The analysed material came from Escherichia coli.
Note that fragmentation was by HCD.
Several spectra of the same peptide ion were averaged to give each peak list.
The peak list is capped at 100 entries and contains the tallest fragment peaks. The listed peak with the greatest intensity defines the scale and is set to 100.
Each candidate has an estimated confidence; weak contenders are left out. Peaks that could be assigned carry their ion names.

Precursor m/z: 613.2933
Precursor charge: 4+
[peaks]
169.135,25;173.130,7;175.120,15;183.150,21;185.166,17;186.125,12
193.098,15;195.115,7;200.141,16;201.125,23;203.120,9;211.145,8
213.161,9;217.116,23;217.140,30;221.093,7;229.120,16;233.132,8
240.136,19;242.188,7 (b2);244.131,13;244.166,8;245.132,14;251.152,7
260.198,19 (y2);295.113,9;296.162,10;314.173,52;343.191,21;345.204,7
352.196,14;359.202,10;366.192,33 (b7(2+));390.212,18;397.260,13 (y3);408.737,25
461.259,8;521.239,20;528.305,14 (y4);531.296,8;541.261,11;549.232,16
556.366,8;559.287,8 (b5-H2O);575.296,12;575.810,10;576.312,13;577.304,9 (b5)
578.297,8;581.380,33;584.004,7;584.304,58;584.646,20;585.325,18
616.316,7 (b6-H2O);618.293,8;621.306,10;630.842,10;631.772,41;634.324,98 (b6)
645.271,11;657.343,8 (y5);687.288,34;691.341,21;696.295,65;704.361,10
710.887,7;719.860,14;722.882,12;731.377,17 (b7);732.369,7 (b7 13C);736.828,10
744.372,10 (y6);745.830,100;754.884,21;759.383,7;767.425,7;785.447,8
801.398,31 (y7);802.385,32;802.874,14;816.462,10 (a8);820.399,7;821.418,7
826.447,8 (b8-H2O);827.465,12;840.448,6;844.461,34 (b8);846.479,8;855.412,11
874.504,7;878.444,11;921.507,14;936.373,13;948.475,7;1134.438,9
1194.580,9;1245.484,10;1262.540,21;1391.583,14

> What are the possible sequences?
IKGYDGPIVEC(cam)EKC(cam)GSEMHLK 99%

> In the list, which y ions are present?
y2, y3, y4, y5, y6 and y7.

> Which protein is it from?
DNA topoisomerase 1 (topA, P06612), residues 701 to 721.

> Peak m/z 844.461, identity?
The signal at m/z 844.461 corresponds to b8, namely the first 8 residues (IKGYDGPI), charge 1+.

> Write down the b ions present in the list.
b2, b5, b6, b7 and b8.